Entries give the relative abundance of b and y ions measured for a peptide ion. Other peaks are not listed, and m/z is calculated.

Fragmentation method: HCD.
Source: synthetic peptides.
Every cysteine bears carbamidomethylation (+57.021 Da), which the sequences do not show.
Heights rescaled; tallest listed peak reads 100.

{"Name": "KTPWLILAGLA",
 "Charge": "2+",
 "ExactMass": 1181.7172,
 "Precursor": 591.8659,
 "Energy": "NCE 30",
 "data": {"1093.68": [8, "b10"], "980.59": [100, "b9"], "953.58": [4, "y9"], "923.57": [13, "b8"], "852.53": [16, "b7"], "739.45": [21, "b6"], "626.37": [10, "b5"], "490.80": [10, "b9++"], "462.29": [10, "b8++"], "444.28": [8, "y5"], "426.77": [12, "b7++"], "331.20": [5, "y4"], "260.16": [7, "y3"], "230.15": [5, "b2"], "203.14": [16, "y2"]}}

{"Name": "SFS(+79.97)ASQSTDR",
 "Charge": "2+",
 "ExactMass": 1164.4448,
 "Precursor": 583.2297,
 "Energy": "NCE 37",
 "data": {"931.35": [8, "y8"], "764.35": [43, "y7"], "693.32": [100, "y6"], "606.28": [36, "y5"], "478.23": [61, "y4"], "402.11": [5, "b3"], "391.19": [13, "y3"], "290.15": [6, "y2"], "235.11": [25, "b2"], "175.12": [46, "y1"]}}

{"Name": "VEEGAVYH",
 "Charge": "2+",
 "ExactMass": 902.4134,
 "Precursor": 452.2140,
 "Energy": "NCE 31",
 "data": {"804.35": [18, "y7"], "675.31": [32, "y6"], "546.27": [32, "y5"], "489.25": [7, "y4"], "486.22": [6, "b5"], "418.21": [22, "y3"], "319.14": [100, "y2"], "273.64": [1, "y5++"], "229.12": [50, "b2"], "156.08": [96, "y1"]}}

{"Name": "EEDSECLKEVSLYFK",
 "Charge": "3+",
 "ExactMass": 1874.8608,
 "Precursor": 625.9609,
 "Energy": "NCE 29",
 "data": {"1286.68": [2, "y10"], "1126.65": [5, "y9"], "1013.57": [14, "y8"], "885.47": [23, "y7"], "873.92": [11, "y14++"], "809.40": [100, "y13++"], "756.43": [15, "y6"], "751.88": [64, "y12++"], "708.37": [32, "y11++"], "657.36": [46, "y5"], "643.84": [40, "y10++"], "570.33": [11, "y4"], "563.83": [6, "y9++"], "507.29": [13, "y8++"], "457.24": [20, "y3"], "294.18": [25, "y2"], "259.09": [6, "b2"], "147.11": [18, "y1"]}}

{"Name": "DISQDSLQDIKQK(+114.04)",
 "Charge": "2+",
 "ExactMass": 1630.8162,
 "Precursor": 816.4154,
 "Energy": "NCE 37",
 "data": {"1188.62": [13, "y9"], "1073.59": [15, "y8"], "986.56": [13, "y7"], "873.48": [17, "y6"], "745.42": [24, "y5"], "630.39": [35, "y4"], "559.24": [13, "b5"], "517.31": [100, "y3"], "444.21": [24, "b4"], "389.21": [37, "y2"], "316.15": [18, "b3"], "261.16": [37, "y1"], "229.12": [51, "b2"]}}

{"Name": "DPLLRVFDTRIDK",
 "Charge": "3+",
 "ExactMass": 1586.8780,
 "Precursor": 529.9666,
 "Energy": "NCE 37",
 "data": {"993.54": [4, "y8"], "956.52": [9, "b8"], "894.47": [5, "y7"], "841.49": [38, "b7"], "747.40": [9, "y6"], "736.93": [9, "y12++"], "721.39": [2, "b12++"], "694.42": [3, "b6"], "688.41": [91, "y11++"], "663.88": [17, "b11++"], "632.37": [100, "y5"], "631.86": [65, "y10++"], "607.34": [2, "b10++"], "595.36": [4, "b5"], "575.32": [11, "y9++"], "531.32": [2, "y4"], "497.27": [1, "y8++"], "447.74": [1, "y7++"], "421.25": [2, "b7++"], "375.22": [3, "y3"], "326.17": [7, "b3"], "316.69": [87, "y5++"], "298.18": [5, "b5++"], "262.14": [6, "y2"], "213.09": [19, "b2"], "147.11": [16, "y1"]}}

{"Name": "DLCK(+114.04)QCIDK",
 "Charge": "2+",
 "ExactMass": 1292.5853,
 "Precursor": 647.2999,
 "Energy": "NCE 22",
 "data": {"1147.49": [15, "b8"], "1065.48": [29, "y7"], "1032.46": [18, "b7"], "919.38": [7, "b6"], "905.45": [36, "y6"], "759.35": [13, "b5"], "663.31": [30, "y5"], "631.29": [12, "b4"], "589.79": [24, "y8++"], "535.25": [21, "y4"], "533.24": [100, "y7++"], "453.23": [2, "y6++"], "389.15": [14, "b3"], "375.22": [8, "y3"], "262.14": [21, "y2"], "229.12": [9, "b2"], "147.11": [12, "y1"]}}

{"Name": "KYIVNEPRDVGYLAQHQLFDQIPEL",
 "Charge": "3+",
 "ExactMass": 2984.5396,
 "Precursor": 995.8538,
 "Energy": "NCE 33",
 "data": {"1314.68": [6, "b22++"], "1258.14": [16, "b21++"], "1194.11": [15, "b20++"], "1136.60": [4, "b19++"], "1115.58": [2, "b9"], "1063.06": [8, "b18++"], "1006.52": [13, "b17++"], "942.49": [8, "b16++"], "873.96": [4, "b15++"], "861.44": [2, "y7"], "809.93": [2, "b14++"], "774.41": [2, "b13++"], "747.40": [5, "b6"], "717.87": [2, "b12++"], "558.30": [1, "b9++"], "504.32": [2, "b4"], "471.28": [3, "y4"], "405.25": [3, "b3"], "358.20": [100, "y3"], "292.17": [3, "b2"], "261.14": [8, "y2"], "132.10": [1, "y1"]}}

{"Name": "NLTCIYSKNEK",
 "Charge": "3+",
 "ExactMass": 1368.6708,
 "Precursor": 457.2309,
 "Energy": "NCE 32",
 "data": {"1041.50": [7, "y8"], "881.47": [46, "y7"], "768.39": [100, "y6"], "628.32": [6, "y10++"], "612.29": [1, "b10++"], "605.33": [68, "y5"], "571.78": [51, "y9++"], "521.26": [58, "y8++"], "518.29": [21, "y4"], "441.24": [20, "y7++"], "390.20": [42, "y3"], "384.70": [50, "y6++"], "329.18": [2, "b3"], "303.17": [17, "y5++"], "276.16": [9, "y2"], "259.65": [1, "y4++"], "228.13": [19, "b2"], "147.11": [30, "y1"]}}